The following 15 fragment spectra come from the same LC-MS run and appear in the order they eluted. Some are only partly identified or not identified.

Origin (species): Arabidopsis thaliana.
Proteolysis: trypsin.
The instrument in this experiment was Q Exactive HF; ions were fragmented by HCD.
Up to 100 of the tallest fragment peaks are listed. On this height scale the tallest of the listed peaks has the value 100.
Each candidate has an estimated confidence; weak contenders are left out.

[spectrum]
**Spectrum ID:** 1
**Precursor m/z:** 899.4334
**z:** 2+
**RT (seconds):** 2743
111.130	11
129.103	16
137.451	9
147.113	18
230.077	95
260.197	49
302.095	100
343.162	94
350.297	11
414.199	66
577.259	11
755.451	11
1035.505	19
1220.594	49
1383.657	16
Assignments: 147.113 y1 +K, 260.197 y2 +I, 1220.594 y11, 1383.657 y12 +Y, 230.077 b2 +DN, 343.162 b3 +I, 414.199 b4 +A, 577.259 b5 +Y, 129.103 y1-H2O
Candidate peptides:
* DNIAYGKEDATTEEIK isolated at M+1 | probable

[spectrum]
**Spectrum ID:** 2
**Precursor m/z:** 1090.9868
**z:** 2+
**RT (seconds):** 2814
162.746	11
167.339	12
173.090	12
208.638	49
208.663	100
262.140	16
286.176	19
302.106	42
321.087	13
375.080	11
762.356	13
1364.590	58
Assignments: 262.140 y2 +DK, 762.356 y7, 1364.590 y13, 173.090 b2 +TA, 286.176 b3 +I
Candidate peptides:
* TAIAQDESPVSGM[Oxidation]DVDNTADK isolated at M+1 | probable

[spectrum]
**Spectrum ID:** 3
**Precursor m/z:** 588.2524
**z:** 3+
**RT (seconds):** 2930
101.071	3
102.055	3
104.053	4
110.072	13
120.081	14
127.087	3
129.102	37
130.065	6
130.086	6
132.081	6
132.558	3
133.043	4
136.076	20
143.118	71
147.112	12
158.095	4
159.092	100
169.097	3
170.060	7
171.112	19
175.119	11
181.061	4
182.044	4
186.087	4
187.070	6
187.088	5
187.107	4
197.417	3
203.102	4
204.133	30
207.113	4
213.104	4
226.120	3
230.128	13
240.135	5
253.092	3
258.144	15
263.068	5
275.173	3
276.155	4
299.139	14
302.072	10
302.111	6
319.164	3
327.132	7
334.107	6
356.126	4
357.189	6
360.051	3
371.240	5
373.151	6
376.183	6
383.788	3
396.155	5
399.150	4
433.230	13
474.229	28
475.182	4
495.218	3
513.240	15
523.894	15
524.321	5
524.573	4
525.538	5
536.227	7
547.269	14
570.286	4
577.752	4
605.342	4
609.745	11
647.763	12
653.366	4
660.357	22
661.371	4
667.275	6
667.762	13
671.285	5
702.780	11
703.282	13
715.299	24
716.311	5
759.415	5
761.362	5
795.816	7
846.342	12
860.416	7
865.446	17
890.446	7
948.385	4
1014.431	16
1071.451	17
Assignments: 147.112 y1 +K, 204.133 y2 +G, 319.164 y3 +D, 376.183 y4 +G, 513.240 y5 +H, 715.299 y7 +SD, 846.342 y8 +M, 1014.431 y10 +PA, 1071.451 y11 +G, 536.227 y11(2+), 609.745 y12(2+) +M[Oxidation], 702.780 y14(2+) +AD, 795.816 y15(2+) +W, 171.112 b2 +AV, 357.189 b3 +W, 129.102 y1-H2O, 130.086 y1-NH3, 187.107 y2-NH3, 143.118 a2, 169.097 int PA, 187.070 int AD, 226.120 int GPA, 253.092 int DH, 263.068 int DM[Oxidation], 334.107 int ADM[Oxidation], 373.151 int WAD, 104.053 imm M, 110.072 imm H, 159.092 imm W, 703.282 y14(2+) iso1
Candidate peptides:
* AVWADM[Oxidation]GPAMSDHGDGK isolated at M+2 | confident

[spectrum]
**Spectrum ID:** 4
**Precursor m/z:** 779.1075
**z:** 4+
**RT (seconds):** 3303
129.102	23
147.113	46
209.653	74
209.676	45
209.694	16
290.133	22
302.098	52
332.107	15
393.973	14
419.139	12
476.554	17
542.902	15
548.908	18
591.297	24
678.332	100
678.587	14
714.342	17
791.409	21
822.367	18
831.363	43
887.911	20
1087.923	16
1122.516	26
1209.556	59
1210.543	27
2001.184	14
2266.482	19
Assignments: 147.113 y1 +K, 591.297 y5, 678.332 y6 +S, 791.409 y7 +I, 1122.516 y10 +SDE, 1209.556 y11 +S, 714.342 b12(2+), 476.554 b12(3+), 831.363 b14(2+) +SM[Oxidation], 887.911 b15(2+) +I, 129.102 y1-H2O, 822.367 b14-H2O(2+), 332.107 int SDE, 419.139 int SSDE
Candidate peptides:
* KQEMHSLTSQQESM[Oxidation]IQSSDEISSDEIK isolated at M+2 | likely
* KQEM[Oxidation]HSLTSQQESMIQSSDEISSDEIK isolated at M+2 | unlikely
Localization is not certain.

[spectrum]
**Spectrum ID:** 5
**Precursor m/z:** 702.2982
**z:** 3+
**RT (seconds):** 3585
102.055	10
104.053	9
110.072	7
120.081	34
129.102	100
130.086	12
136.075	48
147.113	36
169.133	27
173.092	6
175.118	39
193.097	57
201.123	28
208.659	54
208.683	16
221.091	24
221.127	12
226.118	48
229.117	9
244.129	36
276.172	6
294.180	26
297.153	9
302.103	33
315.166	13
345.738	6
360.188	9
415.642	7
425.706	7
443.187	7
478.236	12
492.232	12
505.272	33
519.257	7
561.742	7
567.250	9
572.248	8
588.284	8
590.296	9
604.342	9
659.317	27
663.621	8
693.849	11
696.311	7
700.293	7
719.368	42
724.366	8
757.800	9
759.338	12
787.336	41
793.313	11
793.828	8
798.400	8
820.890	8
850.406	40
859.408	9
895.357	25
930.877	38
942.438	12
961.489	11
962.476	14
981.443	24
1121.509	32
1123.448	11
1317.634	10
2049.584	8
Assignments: 175.118 y1 +R, 505.272 y4 +SKD, 604.342 y5 +V, 719.368 y6 +D, 360.188 y6(2+), 850.406 y7 +M, 425.706 y7(2+), 981.443 y8 +M, 700.293 y11(2+) +C[Carbamidomethyl]EE, 757.800 y12(2+) +D, 793.313 y13(2+) +A, 895.357 y15(2+) +GF, 930.877 y16(2+) +A, 663.621 y17(3+) +K, 244.129 b2 +DK, 315.166 b3 +A, 519.257 b5 +GF, 590.296 b6 +A, 1123.448 b10, 226.118 b2-H2O, 297.153 b3-H2O, 102.055 imm E, 104.053 imm M, 120.081 imm F
Candidate peptides:
* DKAGFADC[Carbamidomethyl]EEMMDVSKDR isolated at M+1 | confident

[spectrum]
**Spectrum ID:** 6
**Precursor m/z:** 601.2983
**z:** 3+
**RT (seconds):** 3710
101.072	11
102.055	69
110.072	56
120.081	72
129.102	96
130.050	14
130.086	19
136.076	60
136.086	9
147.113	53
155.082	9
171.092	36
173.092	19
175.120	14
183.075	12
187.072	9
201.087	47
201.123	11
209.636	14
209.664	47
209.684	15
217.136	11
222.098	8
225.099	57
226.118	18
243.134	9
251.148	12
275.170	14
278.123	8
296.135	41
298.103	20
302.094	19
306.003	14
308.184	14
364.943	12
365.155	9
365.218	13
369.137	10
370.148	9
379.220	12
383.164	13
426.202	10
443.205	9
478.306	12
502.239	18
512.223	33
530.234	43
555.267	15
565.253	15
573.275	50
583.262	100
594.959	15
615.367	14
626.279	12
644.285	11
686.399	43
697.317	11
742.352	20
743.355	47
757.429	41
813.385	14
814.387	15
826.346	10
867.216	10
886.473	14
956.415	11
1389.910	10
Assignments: 147.113 y1 +K, 365.218 y3 +FA, 478.306 y4 +I, 615.367 y5 +H, 308.184 y5(2+), 686.399 y6 +A, 757.429 y7 +A, 379.220 y7(2+), 886.473 y8 +E, 201.087 b2 +EA, 644.285 b6, 129.102 y1-H2O, 130.086 y1-NH3, 201.123 y2-NH3, 183.075 b2-H2O, 298.103 b3-H2O, 426.202 b4-H2O, 626.279 b6-H2O, 697.317 b7-H2O, 826.346 b8-H2O, 102.055 a1, 173.092 a2, 594.959 precursor-H2O(3+), 110.072 imm H, 120.081 imm F
Candidate peptides:
* EADKAEAEAEAAHIFAK isolated at M+1 | confident

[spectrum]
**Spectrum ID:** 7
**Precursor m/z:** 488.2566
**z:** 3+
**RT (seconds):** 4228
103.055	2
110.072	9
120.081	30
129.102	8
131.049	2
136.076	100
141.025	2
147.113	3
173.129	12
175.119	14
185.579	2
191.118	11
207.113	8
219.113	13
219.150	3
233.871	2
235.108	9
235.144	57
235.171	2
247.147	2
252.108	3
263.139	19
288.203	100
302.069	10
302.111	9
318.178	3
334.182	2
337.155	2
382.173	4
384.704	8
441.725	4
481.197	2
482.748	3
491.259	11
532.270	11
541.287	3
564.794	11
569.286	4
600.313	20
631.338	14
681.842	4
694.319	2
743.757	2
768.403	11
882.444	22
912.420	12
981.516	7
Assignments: 175.119 y1 +R, 288.203 y2 +L, 532.270 y4 +ED, 631.338 y5 +V, 768.403 y6 +H, 384.704 y6(2+), 882.444 y7 +N, 441.725 y7(2+), 981.516 y8 +V, 491.259 y8(2+), 564.794 y9(2+) +F, 600.313 y10(2+) +A, 681.842 y11(2+) +Y, 263.139 b2 +VY, 482.748 y8-NH3(2+), 235.144 a2, 191.118 int AF-CO, 207.113 int YA-CO, 219.113 int AF, 219.150 int FV-CO, 235.108 int YA, 247.147 int FV, 252.108 int NH, 382.173 int YAF, 110.072 imm H, 120.081 imm F, 136.076 imm Y
Candidate peptides:
* VYAFVNHVEDLR isolated at M+1 | confident

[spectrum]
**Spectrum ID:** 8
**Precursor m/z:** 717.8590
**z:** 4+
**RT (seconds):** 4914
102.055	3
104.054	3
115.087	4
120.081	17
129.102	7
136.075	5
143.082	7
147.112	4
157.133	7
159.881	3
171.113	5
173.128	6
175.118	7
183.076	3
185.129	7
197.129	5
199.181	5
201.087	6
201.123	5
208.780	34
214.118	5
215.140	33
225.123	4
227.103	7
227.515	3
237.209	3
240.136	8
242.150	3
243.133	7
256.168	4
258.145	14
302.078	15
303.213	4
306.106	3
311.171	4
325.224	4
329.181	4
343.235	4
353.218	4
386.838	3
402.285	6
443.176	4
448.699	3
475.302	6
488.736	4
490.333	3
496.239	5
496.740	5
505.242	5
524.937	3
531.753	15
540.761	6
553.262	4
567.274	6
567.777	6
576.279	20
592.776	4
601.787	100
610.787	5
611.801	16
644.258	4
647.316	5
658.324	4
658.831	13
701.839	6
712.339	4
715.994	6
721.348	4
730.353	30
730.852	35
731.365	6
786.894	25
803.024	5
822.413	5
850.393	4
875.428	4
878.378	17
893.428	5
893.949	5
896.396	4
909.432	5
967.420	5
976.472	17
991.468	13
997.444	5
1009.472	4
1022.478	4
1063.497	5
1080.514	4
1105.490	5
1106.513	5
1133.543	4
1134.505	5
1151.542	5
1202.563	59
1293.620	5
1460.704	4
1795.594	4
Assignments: 175.118 y1 +R, 303.213 y2 +K, 402.285 y3 +V, 875.428 y7, 976.472 y8 +T, 488.736 y8(2+), 553.262 y9(2+) +E, 1202.563 y10 +P, 601.787 y10(2+), 658.324 y11(2+) +L, 701.839 y12(2+) +S, 730.353 y13(2+) +G, 786.894 y14(2+) +I, 524.937 y14(3+), 822.413 y15(2+) +A, 243.133 b2 +EL, 896.396 b8, 448.699 b8(2+), 1009.472 b9 +L, 505.242 b9(2+), 1080.514 b10 +A, 540.761 b10(2+), 1151.542 b11 +A, 576.279 b11(2+), 611.801 b12(2+) +A, 1293.620 b13 +A, 647.316 b13(2+), 592.776 y10-H2O(2+), 721.348 y13-H2O(2+), 225.123 b2-H2O, 878.378 b8-H2O, 991.468 b9-H2O, 496.239 b9-H2O(2+), 1063.497 b10-NH3, 531.753 b10-H2O(2+), 1133.543 b11-H2O, 1134.505 b11-NH3, 567.274 b11-H2O(2+), 102.055 a1, 215.140 a2, 115.087 int AA-CO, 143.082 int AA, 157.133 int LA-CO, 171.113 int IG, 173.128 int SL-CO, 185.129 int LA, 201.123 int SL, 214.118 int AAA, 227.103 int PE, 240.136 int IGS-H2O, 242.150 int AIG, 258.145 int IGS, 329.181 int AIGS, 443.176 int PETD, 104.054 imm M, 496.740 b9-H2O(2+) iso1, 567.777 b11-H2O(2+) iso1, 658.831 y11(2+) iso1, 730.852 y13(2+) iso1
Candidate peptides:
* ELAMEHANLAAAAIGSLPETDNEDVKR isolated at M+3 | confident

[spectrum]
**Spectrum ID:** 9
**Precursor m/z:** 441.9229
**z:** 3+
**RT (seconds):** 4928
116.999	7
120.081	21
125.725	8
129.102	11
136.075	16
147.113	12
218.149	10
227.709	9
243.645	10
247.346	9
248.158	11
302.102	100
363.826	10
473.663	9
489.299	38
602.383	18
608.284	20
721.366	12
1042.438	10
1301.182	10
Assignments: 147.113 y1 +K, 218.149 y2 +A, 489.299 y5 +TAV, 602.383 y6 +L, 608.284 b6, 721.366 b7 +L, 129.102 y1-H2O, 120.081 imm F
Candidate peptides:
* KGFGSMLLTAVAK isolated at M+1 | probable

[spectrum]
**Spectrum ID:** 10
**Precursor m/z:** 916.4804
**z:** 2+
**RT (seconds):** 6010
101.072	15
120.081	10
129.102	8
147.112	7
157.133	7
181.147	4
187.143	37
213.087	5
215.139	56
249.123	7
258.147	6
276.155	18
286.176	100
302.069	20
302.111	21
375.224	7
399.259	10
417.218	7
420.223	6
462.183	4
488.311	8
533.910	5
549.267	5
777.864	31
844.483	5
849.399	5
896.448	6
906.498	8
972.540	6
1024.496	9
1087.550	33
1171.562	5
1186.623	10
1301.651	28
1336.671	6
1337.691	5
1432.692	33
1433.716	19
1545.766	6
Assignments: 147.112 y1 +K, 276.155 y2 +E, 375.224 y3 +V, 488.311 y4 +L, 844.483 y7 +NLE, 972.540 y8 +Q, 1087.550 y9 +D, 1186.623 y10 +V, 1301.651 y11 +D, 1432.692 y12 +M, 1545.766 y13 +I, 215.139 b2 +TL, 286.176 b3 +A, 399.259 b4 +I, 129.102 y1-H2O, 258.147 y2-H2O, 187.143 a2, 101.072 imm Q
Candidate peptides:
* TLAIMDVDQNLELVEK isolated at M+1 | confident

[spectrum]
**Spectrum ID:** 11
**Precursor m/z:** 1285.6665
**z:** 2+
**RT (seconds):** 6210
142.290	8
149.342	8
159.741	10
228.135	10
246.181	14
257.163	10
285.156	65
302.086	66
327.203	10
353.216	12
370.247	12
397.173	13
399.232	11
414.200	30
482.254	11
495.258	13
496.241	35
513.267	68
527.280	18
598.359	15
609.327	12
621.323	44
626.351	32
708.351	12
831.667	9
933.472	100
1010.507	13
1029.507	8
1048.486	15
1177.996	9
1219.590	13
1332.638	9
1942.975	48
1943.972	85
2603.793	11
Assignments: 246.181 y2 +VK, 621.323 y5 +PYD, 708.351 y6 +S, 933.472 y8 +PQ, 1048.486 y9 +D, 1332.638 y12 +NGL, 1942.975 y18, 228.135 b2 +IN, 285.156 b3 +G, 527.280 b5 +IE, 626.351 b6 +V, 609.327 b6-NH3, 257.163 a3, 598.359 a6, 327.203 int LVN, 414.200 int NGIE, 1943.972 y18 iso1
Candidate peptides:
* INGIEVPSVDLVNGLDPQSPYDVK isolated at M+2 | probable

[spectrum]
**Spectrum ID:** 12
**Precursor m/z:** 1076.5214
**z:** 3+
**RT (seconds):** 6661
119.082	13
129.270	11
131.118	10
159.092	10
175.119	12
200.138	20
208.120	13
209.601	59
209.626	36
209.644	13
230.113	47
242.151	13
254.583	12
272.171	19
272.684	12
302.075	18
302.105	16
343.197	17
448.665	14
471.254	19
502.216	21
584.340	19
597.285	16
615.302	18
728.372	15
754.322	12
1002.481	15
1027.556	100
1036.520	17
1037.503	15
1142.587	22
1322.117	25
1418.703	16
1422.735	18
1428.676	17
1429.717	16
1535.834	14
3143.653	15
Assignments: 175.119 y1 +R, 1027.556 y9, 1142.587 y10 +D, 1418.703 y12 +EF, 1322.117 y23(2+), 230.113 b2 +TQ, 343.197 b3 +I, 471.254 b4 +Q, 584.340 b5 +L
Candidate peptides:
* TQIQLPDFM[Oxidation]KDFTGGIEFDPEIQALNSR isolated at M+1 | probable

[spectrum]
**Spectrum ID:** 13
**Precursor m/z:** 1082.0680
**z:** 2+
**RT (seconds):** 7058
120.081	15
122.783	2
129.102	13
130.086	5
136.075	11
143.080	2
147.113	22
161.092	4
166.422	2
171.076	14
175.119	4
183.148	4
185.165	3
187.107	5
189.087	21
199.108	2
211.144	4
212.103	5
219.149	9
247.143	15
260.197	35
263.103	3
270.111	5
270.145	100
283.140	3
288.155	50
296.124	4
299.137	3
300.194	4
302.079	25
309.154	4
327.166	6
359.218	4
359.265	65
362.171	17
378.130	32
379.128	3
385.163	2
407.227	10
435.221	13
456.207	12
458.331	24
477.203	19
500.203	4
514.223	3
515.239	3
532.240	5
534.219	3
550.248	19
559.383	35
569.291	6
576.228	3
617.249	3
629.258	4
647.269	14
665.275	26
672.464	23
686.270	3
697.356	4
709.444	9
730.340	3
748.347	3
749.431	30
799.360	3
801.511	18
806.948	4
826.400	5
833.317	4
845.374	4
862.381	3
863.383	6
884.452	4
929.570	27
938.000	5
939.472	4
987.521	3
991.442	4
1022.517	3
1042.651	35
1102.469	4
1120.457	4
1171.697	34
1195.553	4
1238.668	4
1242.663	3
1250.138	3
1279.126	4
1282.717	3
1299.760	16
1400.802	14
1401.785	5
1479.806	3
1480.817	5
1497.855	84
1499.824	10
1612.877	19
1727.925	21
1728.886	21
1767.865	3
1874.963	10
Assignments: 147.113 y1 +K, 260.197 y2 +I, 359.265 y3 +V, 458.331 y4 +V, 559.383 y5 +T, 672.464 y6 +L, 801.511 y7 +E, 929.570 y8 +Q, 1042.651 y9 +I, 1171.697 y10 +E, 1299.760 y11 +Q, 1400.802 y12 +T, 1497.855 y13 +P, 749.431 y13(2+), 1612.877 y14 +D, 806.948 y14(2+), 1727.925 y15 +D, 1874.963 y16 +F, 938.000 y16(2+), 987.521 y17(2+) +V, 189.087 b2 +TS, 288.155 b3 +V, 435.221 b4 +F, 550.248 b5 +D, 665.275 b6 +D, 863.383 b8 +PT, 991.442 b9 +Q, 1120.457 b10 +E, 129.102 y1-H2O, 130.086 y1-NH3, 1282.717 y11-NH3, 1480.817 y13-NH3, 1022.517 y18-NH3(2+), 171.076 b2-H2O, 270.145 b3-H2O, 532.240 b5-H2O, 647.269 b6-H2O, 845.374 b8-H2O, 1102.469 b10-H2O, 161.092 a2, 407.227 a4, 187.107 int SV, 199.108 int PT, 219.149 int VF-CO, 247.143 int VF, 263.103 int FD, 300.194 int TVV, 309.154 int PTQ-H2O, 327.166 int PTQ, 362.171 int VFD, 378.130 int FDD, 456.207 int PTQE, 569.291 int PTQEI, 697.356 int PTQEIQ, 120.081 imm F
Candidate peptides:
* TSVFDDPTQEIQELTVVIK isolated at M+1 | confident

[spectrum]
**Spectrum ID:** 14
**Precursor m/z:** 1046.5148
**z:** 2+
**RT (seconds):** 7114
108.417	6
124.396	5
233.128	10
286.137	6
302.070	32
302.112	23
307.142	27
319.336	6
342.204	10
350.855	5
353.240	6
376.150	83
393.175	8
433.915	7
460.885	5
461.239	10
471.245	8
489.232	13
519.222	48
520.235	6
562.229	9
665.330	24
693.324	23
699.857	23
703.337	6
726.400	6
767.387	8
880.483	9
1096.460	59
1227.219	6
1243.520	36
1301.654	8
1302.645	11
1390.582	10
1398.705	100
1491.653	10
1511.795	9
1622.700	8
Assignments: 307.142 y2 +C[Carbamidomethyl]K, 519.222 y4 +PD, 1301.654 y11, 1398.705 y12 +P, 699.857 y12(2+), 1511.795 y13 +L, 693.324 b6, 562.229 b5-H2O, 665.330 a6, 376.150 int PYD, 489.232 int PYDL
Candidate peptides:
* GFPYDLPPWSVSILPDC[Carbamidomethyl]K isolated at M+1 | probable

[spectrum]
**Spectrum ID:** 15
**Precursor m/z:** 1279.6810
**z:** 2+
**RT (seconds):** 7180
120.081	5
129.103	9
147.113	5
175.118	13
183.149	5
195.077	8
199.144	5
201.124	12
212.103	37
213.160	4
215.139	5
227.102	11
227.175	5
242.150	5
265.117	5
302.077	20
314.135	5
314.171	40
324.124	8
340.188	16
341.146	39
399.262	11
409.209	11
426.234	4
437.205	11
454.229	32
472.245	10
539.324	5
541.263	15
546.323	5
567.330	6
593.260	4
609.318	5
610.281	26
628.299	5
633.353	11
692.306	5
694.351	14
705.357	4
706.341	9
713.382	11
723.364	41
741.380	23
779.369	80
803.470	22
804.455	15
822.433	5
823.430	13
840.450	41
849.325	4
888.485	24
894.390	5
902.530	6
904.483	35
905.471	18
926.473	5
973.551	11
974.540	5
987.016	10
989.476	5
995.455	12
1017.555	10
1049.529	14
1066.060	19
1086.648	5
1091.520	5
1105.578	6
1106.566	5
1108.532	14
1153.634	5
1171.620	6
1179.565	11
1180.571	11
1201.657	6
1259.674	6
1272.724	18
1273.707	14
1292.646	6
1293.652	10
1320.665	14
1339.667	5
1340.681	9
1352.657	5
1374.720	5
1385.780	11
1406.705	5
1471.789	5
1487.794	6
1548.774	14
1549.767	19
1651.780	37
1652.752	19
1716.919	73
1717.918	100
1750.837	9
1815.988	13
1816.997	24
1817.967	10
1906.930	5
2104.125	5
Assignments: 175.118 y1 +R, 779.369 y6, 894.390 y7 +D, 995.455 y8 +T, 1108.532 y9 +L, 1179.565 y10 +A, 1292.646 y11 +L, 1716.919 y15, 1815.988 y16 +V, 212.103 b2 +NP, 341.146 b3 +E, 454.229 b4 +I, 541.263 b5 +S, 628.299 b6 +S, 741.380 b7 +L, 840.450 b8 +V, 195.077 b2-NH3, 324.124 b3-NH3, 437.205 b4-NH3, 610.281 b6-H2O, 723.364 b7-H2O, 822.433 b8-H2O, 823.430 b8-NH3, 426.234 a4, 713.382 a7, 314.135 int TDP, 340.188 int PEI, 399.262 int LALT, 1180.571 y10 iso1, 1293.652 y11 iso1, 1717.918 y15 iso1, 1816.997 y16 iso1
Candidate peptides:
* NPEISSLVPTLLLALTDPNEYTR isolated at M+2 | confident